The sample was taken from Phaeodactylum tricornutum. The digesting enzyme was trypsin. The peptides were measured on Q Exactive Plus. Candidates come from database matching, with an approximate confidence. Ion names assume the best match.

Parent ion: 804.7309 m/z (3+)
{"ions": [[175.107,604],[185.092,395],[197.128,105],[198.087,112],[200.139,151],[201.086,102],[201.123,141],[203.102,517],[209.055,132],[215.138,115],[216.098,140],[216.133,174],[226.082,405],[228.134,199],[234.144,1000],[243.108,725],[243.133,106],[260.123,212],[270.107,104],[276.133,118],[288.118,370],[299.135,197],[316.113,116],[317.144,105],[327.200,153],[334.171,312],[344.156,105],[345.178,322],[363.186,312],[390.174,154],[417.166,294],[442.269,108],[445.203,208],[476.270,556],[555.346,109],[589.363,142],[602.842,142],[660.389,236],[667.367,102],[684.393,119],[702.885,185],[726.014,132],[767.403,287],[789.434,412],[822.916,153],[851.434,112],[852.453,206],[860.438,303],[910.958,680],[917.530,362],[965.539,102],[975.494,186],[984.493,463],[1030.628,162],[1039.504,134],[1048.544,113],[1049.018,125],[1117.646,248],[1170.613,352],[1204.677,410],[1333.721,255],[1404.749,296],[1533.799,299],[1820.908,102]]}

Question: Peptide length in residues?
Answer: Length: 21 residues.

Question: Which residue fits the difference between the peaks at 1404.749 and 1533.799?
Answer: The distance between the peaks is 129.050, which fits the residue mass of glutamate (E), 129.043.

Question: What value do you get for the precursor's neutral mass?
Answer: In daltons, 2411.171, from (m/z − 1.00728) × 3.

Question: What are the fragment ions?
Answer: y2 234.144 | int. NQ 243.108 | y16 2+ 910.958 | a2 175.107 | y4 476.270 | b2 203.102 | y17 2+ 984.493 | y7 789.434 | y11 1204.677 | b2-H2O 185.092 | int. TE[+57.0215] 288.118 | y8 917.530 | y3-H2O 345.178 | y3 363.186 | y15 2+ 860.438 | y14 1533.799 | y13 1404.749 | y14 2+ 767.403 | y12 1333.721 | y10 1117.646 | y6 660.389 | int. TE[+57.0215]-CO 260.123 | b4 445.203 | b3-H2O 299.135 | y17-H2O 2+ 975.494 | y13 2+ 702.885 | y2-H2O 216.133 | int. NQF 390.174 | y11 2+ 602.842 | y5 589.363 | int. SL 201.123 | int. TN 216.098 | y18-H2O 2+ 1039.504 | int. QF 276.133 | int. E[+57.0215]E 316.113 | int. LE-CO 215.138 | int. TN-H2O 198.087 | y15-H2O 2+ 851.434 | int. LKEA 442.269 | int. LE 243.133 | int. TNQ 344.156 | b3 317.144 | int. TE[+57.0215]-H2O 270.107 | y12 2+ 667.367 | int. EA 201.086 | y16 1820.908

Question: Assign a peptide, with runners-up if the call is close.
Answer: TTNQFTE[+57.0215]EAESSLKEAILESK
Est. probability: 0.90
Could also be: n/a

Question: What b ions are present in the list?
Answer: b2, b3 and b4.

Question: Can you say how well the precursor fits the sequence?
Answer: Calculated m/z 804.7307 implies an error of +0.2 ppm.

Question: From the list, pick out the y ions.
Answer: y2, y3, y4, y5, y6, y7, y8, y10, y11, y12, y13, y14, y15, y16 and y17.

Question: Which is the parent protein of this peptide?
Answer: ATP synthase subunit alpha, chloroplastic (atpA, A0T0F1), residues 478 to 498.